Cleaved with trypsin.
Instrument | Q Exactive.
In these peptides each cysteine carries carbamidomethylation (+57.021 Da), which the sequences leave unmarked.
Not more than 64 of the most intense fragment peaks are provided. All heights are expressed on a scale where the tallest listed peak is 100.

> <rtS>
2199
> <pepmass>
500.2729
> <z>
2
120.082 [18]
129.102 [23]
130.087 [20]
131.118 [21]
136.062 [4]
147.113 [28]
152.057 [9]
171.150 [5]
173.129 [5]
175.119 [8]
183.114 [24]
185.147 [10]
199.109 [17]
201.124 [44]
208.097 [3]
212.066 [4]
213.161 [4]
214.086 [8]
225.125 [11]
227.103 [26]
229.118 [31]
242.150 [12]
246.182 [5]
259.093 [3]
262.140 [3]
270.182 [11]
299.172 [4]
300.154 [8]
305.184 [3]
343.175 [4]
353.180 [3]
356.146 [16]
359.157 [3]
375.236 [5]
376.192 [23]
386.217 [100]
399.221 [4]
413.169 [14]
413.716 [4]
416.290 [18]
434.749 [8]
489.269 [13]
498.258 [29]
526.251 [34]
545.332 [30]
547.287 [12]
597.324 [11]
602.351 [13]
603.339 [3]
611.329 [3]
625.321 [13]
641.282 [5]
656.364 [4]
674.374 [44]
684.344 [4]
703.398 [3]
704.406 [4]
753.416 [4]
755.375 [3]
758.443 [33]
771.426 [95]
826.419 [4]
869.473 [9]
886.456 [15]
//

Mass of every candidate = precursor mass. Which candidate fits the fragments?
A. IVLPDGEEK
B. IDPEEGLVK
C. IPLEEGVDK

The answer is B, IDPEEGLVK. Matched fragment ions of the b and y series: 3 for A, 10 for B and 3 for C.

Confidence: almost certain
Peaks accounted for: 147.113 (y1), 246.182 (y2), 416.290 (y4), 545.332 (y5), 674.374 (y6), 771.426 (y7), 386.217 (y7++), 886.456 (y8), 229.118 (b2), 641.282 (b6), 129.102 (y1-H2O), 130.087 (y1-NH3), 656.364 (y6-H2O), 753.416 (y7-H2O), 201.124 (a2), 199.109 (int(PE-CO)), 213.161 (int(LV)), 227.103 (int(PE)), 259.093 (int(EE)), 270.182 (int(GLV)), 300.154 (int(EGL)), 356.146 (int(PEE)), 413.169 (int(PEEG)), 526.251 (int(PEEGL)), 625.321 (int(PEEGLV))
Further peaks fit a co-eluting peptide: LQGVLINDK, 2+, precursor 500.30. Ions: 242.150 (b2), 262.140 (y2), 299.172 (b3), 489.269 (y4), 602.351 (y5), 758.443 (y7)